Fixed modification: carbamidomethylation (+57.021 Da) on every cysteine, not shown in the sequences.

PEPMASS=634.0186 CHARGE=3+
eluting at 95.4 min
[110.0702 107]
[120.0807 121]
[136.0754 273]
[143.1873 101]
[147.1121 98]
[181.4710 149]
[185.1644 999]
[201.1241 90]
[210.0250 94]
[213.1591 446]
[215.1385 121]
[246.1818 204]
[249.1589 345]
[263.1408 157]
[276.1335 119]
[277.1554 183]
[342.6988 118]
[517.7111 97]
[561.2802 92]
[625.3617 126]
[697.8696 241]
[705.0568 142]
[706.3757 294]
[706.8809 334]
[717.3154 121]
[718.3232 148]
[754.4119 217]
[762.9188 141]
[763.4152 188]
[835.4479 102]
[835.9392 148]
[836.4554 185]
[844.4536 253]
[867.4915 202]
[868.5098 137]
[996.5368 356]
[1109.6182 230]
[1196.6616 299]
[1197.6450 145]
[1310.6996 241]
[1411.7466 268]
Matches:
- IVYLTNSLELEHIEVK | almost certain
Modified residues: none
Elemental formula: C87H142N20O27
Calculated mass: 1899.0353 Da
Mass error: -0.7 ppm
Intensity explained: 79%
Backbone bonds with an ion: 14 of 15
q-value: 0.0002
From protein: Leucine--tRNA ligase, cytoplasmic (LARS1, Q9P2J5)
Observed mass: 1899.034 Da
Peptide ends: one end was not made by the enzyme
Order taken from the database: I1-V2
Assigned peaks:
110.07 → immonium H
136.08 → immonium Y
147.11 → y1
185.16 → a2
201.12 → internal SL
213.16 → b2
215.14 → internal LT
246.18 → y2
249.16 → internal YL-CO
263.14 → internal VY
277.16 → internal YL
625.36 → y5
697.87 → b12-H2O++
706.38 → y12++
706.88 → b12++
754.41 → y6
762.92 → y13++
763.42 → b13++
835.45 → y14-H2O++
835.94 → y14-NH3++
844.45 → y14++
867.49 → y7
996.54 → y8
1109.62 → y9
1196.66 → y10
1310.70 → y11
1411.75 → y12

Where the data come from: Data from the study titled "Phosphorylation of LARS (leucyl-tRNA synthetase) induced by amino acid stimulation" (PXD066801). Taxon: Homo sapiens. The sample: strain: HEK293T; material: cells; genotype: overexpression of FLAG-tagged LARS; extract: anti-FLAG affinity purification, in-gel digest of LARS band. Enzymatic digestion was performed using trypsin. MS used: Orbitrap Eclipse.